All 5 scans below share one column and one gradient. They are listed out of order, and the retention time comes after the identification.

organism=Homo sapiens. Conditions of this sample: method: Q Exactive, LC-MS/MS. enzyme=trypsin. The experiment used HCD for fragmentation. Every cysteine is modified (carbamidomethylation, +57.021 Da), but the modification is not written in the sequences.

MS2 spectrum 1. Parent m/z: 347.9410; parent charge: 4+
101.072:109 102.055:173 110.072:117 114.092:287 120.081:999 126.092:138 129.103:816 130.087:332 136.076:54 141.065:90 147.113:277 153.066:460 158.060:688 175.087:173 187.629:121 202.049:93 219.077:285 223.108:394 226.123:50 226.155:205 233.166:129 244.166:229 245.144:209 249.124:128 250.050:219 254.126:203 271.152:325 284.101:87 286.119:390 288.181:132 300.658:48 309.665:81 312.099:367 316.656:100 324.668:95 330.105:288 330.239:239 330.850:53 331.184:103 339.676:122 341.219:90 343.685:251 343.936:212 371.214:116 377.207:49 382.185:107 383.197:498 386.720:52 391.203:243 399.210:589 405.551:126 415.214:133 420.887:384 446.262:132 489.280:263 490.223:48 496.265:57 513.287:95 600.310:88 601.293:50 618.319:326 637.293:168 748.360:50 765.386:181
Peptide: NRQPKFEDRAK [secure]
Fragment annotation:
- 120.081: imm. F
- 129.103: y1-H2O
- 399.210: b3
- 383.197: y6 2+
- 130.087: y1-NH3
- 618.319: y5
- 271.152: b2
- 147.113: y1
- 489.280: y4
- 343.685: precursor-NH3 4+
- 391.203: b9 3+
- 343.936: precursor-NH3 4+ iso1
- 245.144: y4 2+
- 226.155: int(PK)
- 254.126: b2-NH3
- 765.386: y6
- 102.055: imm. E
- 187.629: y3 2+
- 371.214: a3
- 101.072: imm. Q
- 382.185: b3-NH3
- 600.310: y5-H2O
- 309.665: y5 2+
- 496.265: b4
- 330.850: y8 3+
- 601.293: y5-NH3
- 748.360: y6-NH3
- 377.207: b6-H2O 2+
- 300.658: y5-H2O 2+
RT: 33.1 min

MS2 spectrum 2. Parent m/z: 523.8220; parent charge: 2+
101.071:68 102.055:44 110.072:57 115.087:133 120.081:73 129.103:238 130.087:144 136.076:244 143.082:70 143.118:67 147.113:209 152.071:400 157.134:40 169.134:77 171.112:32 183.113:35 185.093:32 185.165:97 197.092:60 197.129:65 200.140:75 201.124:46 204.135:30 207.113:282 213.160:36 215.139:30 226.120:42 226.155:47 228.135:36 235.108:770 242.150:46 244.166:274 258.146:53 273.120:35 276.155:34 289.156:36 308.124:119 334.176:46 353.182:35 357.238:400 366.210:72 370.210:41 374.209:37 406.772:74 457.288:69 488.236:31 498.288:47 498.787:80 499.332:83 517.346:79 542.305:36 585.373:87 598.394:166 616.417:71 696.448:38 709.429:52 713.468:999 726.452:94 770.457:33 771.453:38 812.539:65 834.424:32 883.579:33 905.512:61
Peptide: YAVPVLRTK [secure]
Fragment annotation:
- 713.468: y6
- 235.108: b2
- 357.238: y6 2+
- 207.113: a2
- 136.076: imm. Y
- 129.103: y1-H2O
- 147.113: y1
- 130.087: y1-NH3
- 185.165: int(VL-CO)
- 499.332: y4-H2O
- 517.346: y4
- 169.134: int(VP-CO)
- 406.772: y7 2+
- 616.417: y5
- 143.118: int(AV-CO)
- 812.539: y7
- 197.129: int(VP)
- 334.176: b3
- 696.448: y6-NH3
- 213.160: int(VL)
- 883.579: y8
- 171.112: int(AV)
RT: 85.5 min

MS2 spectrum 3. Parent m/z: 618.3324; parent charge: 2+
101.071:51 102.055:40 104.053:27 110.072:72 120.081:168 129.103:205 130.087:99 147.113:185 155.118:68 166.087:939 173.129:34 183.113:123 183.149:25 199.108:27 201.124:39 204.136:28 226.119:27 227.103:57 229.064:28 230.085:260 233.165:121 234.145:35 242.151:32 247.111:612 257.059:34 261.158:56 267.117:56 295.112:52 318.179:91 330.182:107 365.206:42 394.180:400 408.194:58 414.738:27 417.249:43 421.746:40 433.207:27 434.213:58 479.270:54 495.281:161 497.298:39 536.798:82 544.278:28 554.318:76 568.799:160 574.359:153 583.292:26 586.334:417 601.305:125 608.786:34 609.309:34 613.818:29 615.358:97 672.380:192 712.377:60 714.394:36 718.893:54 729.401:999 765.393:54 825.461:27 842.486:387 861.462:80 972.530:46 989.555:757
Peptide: VM[+15.9949]FIGGPNTRK [secure]
Fragment annotation:
- 729.401: y7
- 989.555: y9
- 247.111: b2
- 586.334: precursor-CH4SO 2+
- 394.180: b3
- 842.486: y8
- 129.103: y1-H2O
- 672.380: y6
- 147.113: y1
- 120.081: imm. F
- 495.281: y9 2+
- 568.799: y10 2+
- 183.113: b2-CH4SO
- 233.165: int(FI-CO)
- 330.182: b3-CH4SO
- 130.087: y1-NH3
- 615.358: y5
- 536.798: y10-CH4SO 2+
- 712.377: y7-NH3
- 408.194: int(M[+15.9949]FI)
- 261.158: int(FI)
- 267.117: int(M[+15.9949]F-CO)
- 295.112: int(M[+15.9949]F)
- 972.530: y9-NH3
- 365.206: y7 2+
- 421.746: y8 2+
- 825.461: y8-NH3
- 104.053: imm. M
RT: 66.9 min

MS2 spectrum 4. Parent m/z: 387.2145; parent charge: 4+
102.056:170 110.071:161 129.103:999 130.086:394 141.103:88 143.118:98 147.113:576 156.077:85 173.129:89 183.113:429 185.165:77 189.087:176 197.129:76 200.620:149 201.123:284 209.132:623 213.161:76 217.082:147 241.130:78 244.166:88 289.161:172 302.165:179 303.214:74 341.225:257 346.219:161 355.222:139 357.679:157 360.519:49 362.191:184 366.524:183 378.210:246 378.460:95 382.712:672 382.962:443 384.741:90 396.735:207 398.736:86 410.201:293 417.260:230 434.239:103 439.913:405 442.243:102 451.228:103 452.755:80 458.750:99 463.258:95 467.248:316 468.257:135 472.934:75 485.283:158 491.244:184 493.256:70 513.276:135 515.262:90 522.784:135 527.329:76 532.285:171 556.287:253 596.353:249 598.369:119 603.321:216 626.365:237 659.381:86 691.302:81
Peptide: EVTRKLSEADNRK [secure]
Fragment annotation:
- 129.103: y1-H2O
- 382.712: precursor-H2O 4+
- 209.132: y3 2+
- 147.113: y1
- 382.962: precursor-NH3 4+
- 439.913: y11 3+
- 130.086: y1-NH3
- 467.248: b12 3+
- 410.201: y7 2+
- 201.123: a2
- 556.287: b10-H2O 2+
- 596.353: b5-H2O
- 417.260: y3
- 603.321: y5
- 302.165: y5 2+
- 189.087: int(SE-CO)
- 532.285: y4
- 102.056: a1
- 357.679: y6-H2O 2+
- 200.620: y3-NH3 2+
- 217.082: int(SE)
- 355.222: b6-H2O 2+
- 468.257: b4-H2O
- 463.258: b8-H2O 2+
- 515.262: y4-NH3
- 398.736: b7-H2O 2+
- 472.934: y12 3+
- 303.214: y2
RT: 37.0 min

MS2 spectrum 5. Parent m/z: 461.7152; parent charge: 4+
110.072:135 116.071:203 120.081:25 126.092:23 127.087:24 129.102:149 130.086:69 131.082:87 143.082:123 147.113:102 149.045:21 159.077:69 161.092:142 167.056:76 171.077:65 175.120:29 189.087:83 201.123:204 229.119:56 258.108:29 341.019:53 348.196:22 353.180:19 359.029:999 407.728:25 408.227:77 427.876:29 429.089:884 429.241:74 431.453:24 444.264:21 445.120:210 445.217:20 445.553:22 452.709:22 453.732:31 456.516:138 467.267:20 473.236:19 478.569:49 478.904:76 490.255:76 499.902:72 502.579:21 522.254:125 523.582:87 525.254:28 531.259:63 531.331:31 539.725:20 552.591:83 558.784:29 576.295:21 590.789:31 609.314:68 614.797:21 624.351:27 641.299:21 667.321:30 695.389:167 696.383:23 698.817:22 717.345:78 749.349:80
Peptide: STSATDTHHVEM[+15.9949]ARER [secure]
Fragment annotation:
- 161.092: a2
- 110.072: imm. H
- 522.254: y8 2+
- 523.582: y13 3+
- 189.087: b2
- 552.591: y14 3+
- 749.349: y12 2+
- 717.345: y12-CH4SO 2+
- 490.255: y8-CH4SO 2+
- 499.902: y12 3+
- 171.077: b2-H2O
- 453.732: y7 2+
- 590.789: y9 2+
- 427.876: y10 3+
- 558.784: y9-CH4SO 2+
- 175.120: y1
- 258.108: b3-H2O
- 698.817: y11 2+
- 445.217: y7-NH3 2+
RT: 35.2 min